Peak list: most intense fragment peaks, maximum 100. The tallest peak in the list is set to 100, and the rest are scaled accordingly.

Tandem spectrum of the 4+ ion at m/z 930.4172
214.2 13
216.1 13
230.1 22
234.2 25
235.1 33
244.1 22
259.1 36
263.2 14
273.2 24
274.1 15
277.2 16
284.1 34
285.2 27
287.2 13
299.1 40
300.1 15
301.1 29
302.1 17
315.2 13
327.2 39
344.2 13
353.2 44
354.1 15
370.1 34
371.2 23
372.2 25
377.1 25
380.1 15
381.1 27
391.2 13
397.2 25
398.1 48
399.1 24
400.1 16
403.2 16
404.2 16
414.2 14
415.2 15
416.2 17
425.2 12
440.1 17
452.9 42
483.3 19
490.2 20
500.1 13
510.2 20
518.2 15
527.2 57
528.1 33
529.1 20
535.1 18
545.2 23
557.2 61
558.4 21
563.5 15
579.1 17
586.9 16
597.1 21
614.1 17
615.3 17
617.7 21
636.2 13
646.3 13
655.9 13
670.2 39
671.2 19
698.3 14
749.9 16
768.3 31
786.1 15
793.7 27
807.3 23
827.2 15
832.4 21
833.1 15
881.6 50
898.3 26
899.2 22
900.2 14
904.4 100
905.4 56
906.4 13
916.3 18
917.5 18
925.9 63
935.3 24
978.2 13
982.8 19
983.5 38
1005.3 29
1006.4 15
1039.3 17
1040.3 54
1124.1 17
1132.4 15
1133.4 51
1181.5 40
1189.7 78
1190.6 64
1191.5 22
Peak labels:
- y2, 234.2
- y3, 397.2
- y4, 557.2
- y5, 670.2
- y6, 807.3
- y7, 904.4
- y8, 1005.3
- y9, 1133.4
- y13++, 768.3
- y16++, 982.8
- y18++, 1132.4
- y19++, 1189.7
- b4, 416.2
- b5, 545.2
- b9, 916.3
- y2-H2O, 216.1
- b5-H2O, 527.2
- b9-H2O, 898.3
- b16++ or y22+++, 935.3
- y4 M+1, 558.4
- y5 M+1, 671.2
- y7 M+1, 905.4
- y8 M+1, 1006.4
Putative peptide: EGDNESGNLYYVNWLDWKDETGQTPHLC[Carbamidomethyl]YSK
Probability correct: 99%
Modifications: carbamidomethylation on C28
Elemental formula: C164H232N42O56S
Monoisotopic mass: 3717.6318 Da
Backbone bonds with an ion: 15 of 30
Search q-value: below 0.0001
Protein: Uncharacterized protein YjcN (yjcN, O31636)
Protein positions: 61-91
Taxon: Bacillus subtilis
Order not fixed by the main ion series: E1-N4, S6-L9, Y10-V12, W14-L15, D16-K18, D19-G22, S30-K31

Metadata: Derived from Bacillus subtilis subsp. subtilis NCIB 3610 = ATCC 6051 = DSM 10. Experimental condition: strain: NCIB 3610; material: pellicle biofilm cells; time: 32 h. Digestion enzyme: trypsin. Fragmented by HCD. The fragment scans are low resolution (about ±0.5 m/z).